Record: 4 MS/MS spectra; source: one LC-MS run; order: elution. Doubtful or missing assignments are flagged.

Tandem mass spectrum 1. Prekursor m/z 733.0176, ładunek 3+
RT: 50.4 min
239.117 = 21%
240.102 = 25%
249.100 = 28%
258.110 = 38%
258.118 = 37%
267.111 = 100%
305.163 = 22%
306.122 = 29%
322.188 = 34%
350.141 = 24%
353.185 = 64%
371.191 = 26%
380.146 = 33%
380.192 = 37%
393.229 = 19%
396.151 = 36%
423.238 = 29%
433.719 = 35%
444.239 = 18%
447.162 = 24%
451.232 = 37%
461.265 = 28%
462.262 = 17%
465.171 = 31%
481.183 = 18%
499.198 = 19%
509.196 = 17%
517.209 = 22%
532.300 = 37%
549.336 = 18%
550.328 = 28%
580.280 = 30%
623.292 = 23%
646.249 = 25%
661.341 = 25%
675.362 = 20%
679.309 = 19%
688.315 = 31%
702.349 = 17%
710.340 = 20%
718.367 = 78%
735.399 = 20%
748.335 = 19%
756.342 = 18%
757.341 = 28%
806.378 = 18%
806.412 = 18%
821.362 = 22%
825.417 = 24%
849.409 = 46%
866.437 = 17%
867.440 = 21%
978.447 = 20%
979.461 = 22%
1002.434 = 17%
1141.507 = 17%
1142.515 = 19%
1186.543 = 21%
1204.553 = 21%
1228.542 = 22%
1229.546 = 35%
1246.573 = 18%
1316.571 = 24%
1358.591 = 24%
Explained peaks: 322.188 = y2+, 549.336 = y4+, 735.399 = y6+, 866.437 = y7+, 433.719 = y7++, 623.292 = y10++, 756.342 = y12++, 258.110 = b2+, 371.191 = b3+, 305.163 = y2-NH3+, 461.265 = y3-NH3+, 532.300 = y4-NH3+, 661.341 = y5-NH3+, 718.367 = y6-NH3+, 849.409 = y7-NH3+, 978.447 = y8-NH3+, 1141.507 = y9-NH3+, 1228.542 = y10-NH3+, 679.309 = y11-NH3++, 240.102 = b2-H2O+, 353.185 = b3-H2O+, 1002.434 = b17-NH3++, 380.146 = internal-ESY, 380.192 = internal-LEH, 396.151 = internal-EHE, 451.232 = internal-ALEH, 517.209 = internal-HESY, 867.440 = y7+ M+1, 1142.515 = y9-NH3+ M+1, 1229.546 = y10-NH3+ M+1
Leading candidate: EQLALEHESYEMGEARFR selected as M+2
Match confidence: strong, 90%
Other contenders: none in contention
Measured neutral mass: 2196.031 Da (M+2 peak) | Order taken from the database: E1-Q2, A4-E6, H7-E8, S9-E11, G13-E14, A15-R16, F17-R18

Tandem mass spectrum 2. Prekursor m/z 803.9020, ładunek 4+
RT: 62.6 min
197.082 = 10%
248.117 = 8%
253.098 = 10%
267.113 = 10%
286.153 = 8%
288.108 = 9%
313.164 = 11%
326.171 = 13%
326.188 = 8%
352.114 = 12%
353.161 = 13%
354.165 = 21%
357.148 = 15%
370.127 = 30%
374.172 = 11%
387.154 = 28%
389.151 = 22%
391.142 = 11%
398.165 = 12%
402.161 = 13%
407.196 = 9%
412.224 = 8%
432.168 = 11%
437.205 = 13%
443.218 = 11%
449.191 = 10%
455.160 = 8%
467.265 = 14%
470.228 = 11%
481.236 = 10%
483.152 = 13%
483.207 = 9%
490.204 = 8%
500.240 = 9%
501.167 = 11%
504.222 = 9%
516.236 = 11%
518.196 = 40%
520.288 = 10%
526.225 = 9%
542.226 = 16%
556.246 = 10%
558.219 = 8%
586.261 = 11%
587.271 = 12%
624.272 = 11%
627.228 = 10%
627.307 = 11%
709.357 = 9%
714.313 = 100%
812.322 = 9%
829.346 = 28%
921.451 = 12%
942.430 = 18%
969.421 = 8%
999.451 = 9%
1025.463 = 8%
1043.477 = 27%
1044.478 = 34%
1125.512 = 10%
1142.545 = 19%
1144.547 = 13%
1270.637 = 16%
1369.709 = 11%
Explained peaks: 449.191 = y3+, 586.261 = y4+, 714.313 = y6+, 829.346 = y7+, 942.430 = y8+, 1043.477 = y9+, 1142.545 = y10+, 1270.637 = y11+, 1369.709 = y12+, 389.151 = b3+, 518.196 = b4+, 432.168 = y3-NH3+, 812.322 = y7-NH3+, 1025.463 = y9-H2O+, 1125.512 = y10-NH3+, 627.307 = y11-NH3++, 501.167 = b4-NH3+, 490.204 = a4+, 387.154 = internal-QEE, 443.218 = internal-EEIA, 500.240 = internal-QEEI, 1044.478 = y9+ M+1
Leading candidate: MQEEIAQLEVTGESGAGLVKVTIN(+0.98)GAHNC(+57.02)R
Match confidence: strong, 90%
Other contenders: none in contention
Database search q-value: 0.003 | Measured neutral mass: 3211.579 Da | Order taken from the database: M1-E3, I5-L18, G25-A26, N28-R30

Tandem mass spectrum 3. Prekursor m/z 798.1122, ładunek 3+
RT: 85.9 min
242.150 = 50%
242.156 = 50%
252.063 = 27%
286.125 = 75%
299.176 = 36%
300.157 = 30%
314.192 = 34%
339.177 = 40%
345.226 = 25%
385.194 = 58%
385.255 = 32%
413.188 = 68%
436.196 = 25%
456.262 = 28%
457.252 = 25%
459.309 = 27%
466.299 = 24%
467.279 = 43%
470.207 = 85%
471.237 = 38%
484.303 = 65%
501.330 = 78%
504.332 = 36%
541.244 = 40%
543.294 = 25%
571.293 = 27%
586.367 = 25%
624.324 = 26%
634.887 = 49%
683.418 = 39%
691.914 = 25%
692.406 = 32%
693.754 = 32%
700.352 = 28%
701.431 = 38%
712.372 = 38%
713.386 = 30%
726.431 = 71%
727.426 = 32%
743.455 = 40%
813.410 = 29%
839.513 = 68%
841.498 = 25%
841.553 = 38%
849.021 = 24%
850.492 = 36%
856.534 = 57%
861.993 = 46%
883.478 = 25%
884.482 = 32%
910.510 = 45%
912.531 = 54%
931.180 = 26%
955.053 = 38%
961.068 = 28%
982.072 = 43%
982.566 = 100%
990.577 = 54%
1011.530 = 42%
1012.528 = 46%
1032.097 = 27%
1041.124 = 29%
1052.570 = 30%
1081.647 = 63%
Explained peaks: 501.330 = y4+, 743.455 = y6+, 856.534 = y7+, 634.887 = y11++, 692.406 = y12++, 990.577 = y18++, 413.188 = b4+, 470.207 = b5+, 541.244 = b6+, 314.192 = y2-NH3+, 484.303 = y4-NH3+, 726.431 = y6-NH3+, 839.513 = y7-NH3+, 1081.647 = y9-NH3+, 982.072 = y18-NH3++, 286.125 = a3+, 385.194 = a4+, 242.150 = internal-GAI, 300.157 = internal-VAE, 982.566 = y18-NH3++ M+1
Leading candidate: C(+39.99)GIVGAIAQRDVAEILLEGLRR
Match confidence: very weak, 35%
Other contenders: none in contention
Measured neutral mass: 2391.315 Da

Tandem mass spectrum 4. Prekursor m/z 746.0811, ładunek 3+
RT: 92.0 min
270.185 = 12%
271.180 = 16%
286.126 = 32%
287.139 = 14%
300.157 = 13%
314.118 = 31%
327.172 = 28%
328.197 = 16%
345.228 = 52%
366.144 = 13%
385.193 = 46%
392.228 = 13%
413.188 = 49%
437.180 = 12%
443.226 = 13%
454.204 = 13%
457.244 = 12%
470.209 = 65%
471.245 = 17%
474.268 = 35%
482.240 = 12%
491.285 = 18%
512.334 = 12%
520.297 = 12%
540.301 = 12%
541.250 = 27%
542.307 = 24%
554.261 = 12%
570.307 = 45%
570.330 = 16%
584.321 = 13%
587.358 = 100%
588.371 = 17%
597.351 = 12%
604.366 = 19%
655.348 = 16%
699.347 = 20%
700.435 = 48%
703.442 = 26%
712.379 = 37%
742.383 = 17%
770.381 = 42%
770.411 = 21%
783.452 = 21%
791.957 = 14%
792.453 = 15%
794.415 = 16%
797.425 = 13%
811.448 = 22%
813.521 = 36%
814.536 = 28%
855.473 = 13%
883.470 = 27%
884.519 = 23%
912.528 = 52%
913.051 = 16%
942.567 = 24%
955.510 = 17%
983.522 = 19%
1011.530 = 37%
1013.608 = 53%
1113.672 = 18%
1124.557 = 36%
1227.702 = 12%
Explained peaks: 345.228 = y3+, 474.268 = y4+, 587.358 = y5+, 700.435 = y6+, 813.521 = y7+, 942.567 = y8+, 1013.608 = y9+, 1227.702 = y11+, 791.957 = y14++, 912.528 = y17++, 314.118 = b3+, 413.188 = b4+, 470.209 = b5+, 541.250 = b6+, 1124.557 = b11+, 271.180 = y2-NH3+, 328.197 = y3-NH3+, 457.244 = y4-NH3+, 570.330 = y5-NH3+, 783.452 = y14-NH3++, 554.261 = b11-NH3++, 286.126 = a3+, 385.193 = a4+, 270.185 = internal-GIV, 300.157 = internal-VAE, 792.453 = y14++ M+1
Leading candidate: C(+39.99)GIVGAIAQRDVAEILLEGLR
Match confidence: moderate, 70%
Other contenders: none in contention
Measured neutral mass: 2235.221 Da

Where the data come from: Digestion: trypsin.